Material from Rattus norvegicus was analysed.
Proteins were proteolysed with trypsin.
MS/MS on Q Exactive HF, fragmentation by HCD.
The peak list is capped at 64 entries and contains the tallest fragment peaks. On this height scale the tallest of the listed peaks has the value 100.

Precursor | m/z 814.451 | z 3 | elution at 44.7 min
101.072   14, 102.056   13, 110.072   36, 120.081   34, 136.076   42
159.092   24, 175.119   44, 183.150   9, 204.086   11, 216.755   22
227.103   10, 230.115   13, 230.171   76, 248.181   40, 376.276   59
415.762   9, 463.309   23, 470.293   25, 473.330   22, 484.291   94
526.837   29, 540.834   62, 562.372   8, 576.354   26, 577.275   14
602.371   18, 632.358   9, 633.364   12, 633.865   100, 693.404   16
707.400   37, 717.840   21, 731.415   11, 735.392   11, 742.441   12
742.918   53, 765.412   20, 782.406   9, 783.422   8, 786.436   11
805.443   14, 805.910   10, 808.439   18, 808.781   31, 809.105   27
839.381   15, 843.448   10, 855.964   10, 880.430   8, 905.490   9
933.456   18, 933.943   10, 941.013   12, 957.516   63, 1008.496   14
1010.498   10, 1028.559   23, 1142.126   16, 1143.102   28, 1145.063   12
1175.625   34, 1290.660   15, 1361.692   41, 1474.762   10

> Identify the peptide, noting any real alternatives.
(+229.16)-EK(+229.16)NHIADFAPEVAWVTR - 99%

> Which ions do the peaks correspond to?
102.056 (imm. E), 110.072 (imm. H), 120.081 (imm. F), 159.092 (imm. W), 175.119 (y(1)), 227.103 (internal PE), 230.171 (cleaved tag), 415.762 (b(3)^2), 484.291 (b(4)^2), 540.834 (b(5)^2), 576.354 (b(6)^2), 632.358 (y(5)), 633.865 (b(7)^2), 707.400 (b(8)^2), 731.415 (y(6)), 742.918 (b(9)^2), 808.439 (parent-H2O^3), 808.781 (parent-NH3^3), 843.448 (y(7)-NH3), 855.964 (b(11)^2), 905.490 (b(12)^2), 941.013 (b(13)^2), 957.516 (y(8)), 1028.559 (y(9)), 1175.625 (y(10)), 1290.660 (y(11)), 1361.692 (y(12)), 1474.762 (y(13))